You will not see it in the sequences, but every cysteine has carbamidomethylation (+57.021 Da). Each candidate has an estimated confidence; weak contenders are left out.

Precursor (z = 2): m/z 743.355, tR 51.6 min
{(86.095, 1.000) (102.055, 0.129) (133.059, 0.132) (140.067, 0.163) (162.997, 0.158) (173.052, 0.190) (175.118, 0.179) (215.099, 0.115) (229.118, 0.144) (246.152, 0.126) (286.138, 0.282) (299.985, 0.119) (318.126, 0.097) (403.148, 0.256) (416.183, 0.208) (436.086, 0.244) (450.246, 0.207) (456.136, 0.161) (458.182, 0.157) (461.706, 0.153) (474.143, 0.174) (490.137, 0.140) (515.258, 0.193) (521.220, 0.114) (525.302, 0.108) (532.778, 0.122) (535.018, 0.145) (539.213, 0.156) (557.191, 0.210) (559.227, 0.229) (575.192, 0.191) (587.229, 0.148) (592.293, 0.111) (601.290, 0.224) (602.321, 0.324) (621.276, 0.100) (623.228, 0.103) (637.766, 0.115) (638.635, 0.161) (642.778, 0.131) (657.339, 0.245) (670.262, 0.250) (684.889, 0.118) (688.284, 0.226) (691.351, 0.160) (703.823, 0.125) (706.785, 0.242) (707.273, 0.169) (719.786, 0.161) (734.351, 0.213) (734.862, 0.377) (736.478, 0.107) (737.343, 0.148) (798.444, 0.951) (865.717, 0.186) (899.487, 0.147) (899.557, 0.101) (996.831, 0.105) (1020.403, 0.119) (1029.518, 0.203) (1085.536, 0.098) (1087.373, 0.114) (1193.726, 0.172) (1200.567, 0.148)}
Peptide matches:
  GDIDGETPVGDLAAR	strong
Modifications: none; Intensity explained: 46%; Bonds covered: 9 of 14; Neutral mass: 1484.695 Da; Stretches of unproven order: G1-D2, P8-V9, G10-A13
Peak assignments: y1 at 175.118, y2 at 246.152, y6 at 602.321, y8 at 798.444, y9 at 899.487, y9 2+ at 450.246, y11 at 1085.536, y12 at 1200.567, y13 2+ at 657.339, b2 at 173.052, b3 at 286.138, b5 at 458.182, b6 at 587.229, b7 at 688.284, y12-NH3 2+ at 592.293, b7-H2O at 670.262, parent-H2O 2+ at 734.351, parent-NH3 2+ at 734.862, int DI at 229.118, L/I immonium at 86.095, E immonium at 102.055

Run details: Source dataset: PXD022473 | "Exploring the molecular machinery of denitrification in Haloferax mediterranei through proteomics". The sample is from Haloferax mediterranei ATCC 33500. Sample conditions: strain: R-4 (ATCC 33500); material: membrane fraction (detergent micelles); genotype: wild type; treatment: anaerobic with 50 mM nitrate (denitrifying); time: 6 days anaerobic incubation; medium: 20% salt water with 0.5% yeast extract; extract: Triton X-100 solubilised membrane proteins; method: reversed-phase peptide LC, positive ESI QTOF, Auto MS/MS. The peptides come from proteins digested with trypsin. The peptide ions were fragmented by CID.